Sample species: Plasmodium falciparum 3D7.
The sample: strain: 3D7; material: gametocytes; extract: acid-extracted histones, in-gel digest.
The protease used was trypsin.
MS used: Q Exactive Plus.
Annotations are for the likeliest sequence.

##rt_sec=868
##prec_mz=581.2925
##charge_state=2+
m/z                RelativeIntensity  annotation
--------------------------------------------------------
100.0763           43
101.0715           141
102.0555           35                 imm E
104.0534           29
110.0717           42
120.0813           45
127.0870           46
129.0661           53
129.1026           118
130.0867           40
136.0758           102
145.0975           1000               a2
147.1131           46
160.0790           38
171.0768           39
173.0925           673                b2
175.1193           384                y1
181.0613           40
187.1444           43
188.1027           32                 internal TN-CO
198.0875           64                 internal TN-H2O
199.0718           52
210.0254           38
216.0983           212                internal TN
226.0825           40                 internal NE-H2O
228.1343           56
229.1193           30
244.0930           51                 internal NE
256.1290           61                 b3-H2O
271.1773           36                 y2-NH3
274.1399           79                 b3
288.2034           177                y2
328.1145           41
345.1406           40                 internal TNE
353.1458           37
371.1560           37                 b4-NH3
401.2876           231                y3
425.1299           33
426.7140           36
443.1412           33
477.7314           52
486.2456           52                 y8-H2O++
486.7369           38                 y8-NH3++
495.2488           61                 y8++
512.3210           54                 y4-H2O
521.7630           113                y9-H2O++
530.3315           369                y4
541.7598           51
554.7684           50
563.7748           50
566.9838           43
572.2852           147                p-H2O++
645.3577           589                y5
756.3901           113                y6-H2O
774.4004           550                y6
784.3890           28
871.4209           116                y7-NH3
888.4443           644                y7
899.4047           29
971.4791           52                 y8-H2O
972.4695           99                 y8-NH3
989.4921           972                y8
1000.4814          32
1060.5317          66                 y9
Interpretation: TATNEDELLR (high, 99%)
PTMs: none; Calculated monoisotopic mass: 1160.5673 Da; Bonds covered: 9 of 9; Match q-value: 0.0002; From protein: Uncharacterized protein (PF3D7_0825900, Q8IB92); Protein's organism: Plasmodium falciparum